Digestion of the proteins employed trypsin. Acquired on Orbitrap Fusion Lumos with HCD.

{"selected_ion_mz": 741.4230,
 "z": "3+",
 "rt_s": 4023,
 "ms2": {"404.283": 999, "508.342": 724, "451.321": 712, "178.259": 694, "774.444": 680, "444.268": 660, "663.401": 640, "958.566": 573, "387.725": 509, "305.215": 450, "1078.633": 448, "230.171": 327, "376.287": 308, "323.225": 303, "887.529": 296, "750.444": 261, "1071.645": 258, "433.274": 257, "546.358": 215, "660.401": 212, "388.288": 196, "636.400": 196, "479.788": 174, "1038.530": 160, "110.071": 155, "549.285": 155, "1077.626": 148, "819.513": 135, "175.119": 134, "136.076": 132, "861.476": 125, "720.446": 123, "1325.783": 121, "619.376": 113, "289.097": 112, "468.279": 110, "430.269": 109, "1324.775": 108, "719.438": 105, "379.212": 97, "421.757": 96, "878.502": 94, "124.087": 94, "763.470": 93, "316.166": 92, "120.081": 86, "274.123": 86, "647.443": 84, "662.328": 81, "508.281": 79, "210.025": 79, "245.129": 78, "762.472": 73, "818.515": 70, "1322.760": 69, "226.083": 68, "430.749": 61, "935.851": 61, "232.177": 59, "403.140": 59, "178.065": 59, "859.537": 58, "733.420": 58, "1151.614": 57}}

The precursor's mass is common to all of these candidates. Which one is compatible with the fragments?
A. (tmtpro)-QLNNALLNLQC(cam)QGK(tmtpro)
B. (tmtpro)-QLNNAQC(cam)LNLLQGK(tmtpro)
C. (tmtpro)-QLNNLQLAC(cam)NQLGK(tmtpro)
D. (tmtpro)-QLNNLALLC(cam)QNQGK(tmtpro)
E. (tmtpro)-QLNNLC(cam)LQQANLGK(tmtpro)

Answer: D

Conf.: confident
Fragment annotation: 305.215 = intact tag | 403.140 = internal-C(cam)QN | 433.274 = b1 | 451.321 = y1 | 508.342 = y2 | 546.358 = b2 | 619.376 = y3-NH3 | 636.400 = y3 | 660.401 = b3 | 733.420 = y4-NH3 | 750.444 = y4 | 774.444 = b4 | 859.537 = a5 | 861.476 = y5-NH3 | 878.502 = y5 | 887.529 = b5 | 958.566 = b6 | 1038.530 = y6 | 1071.645 = b7 | 1151.614 = y7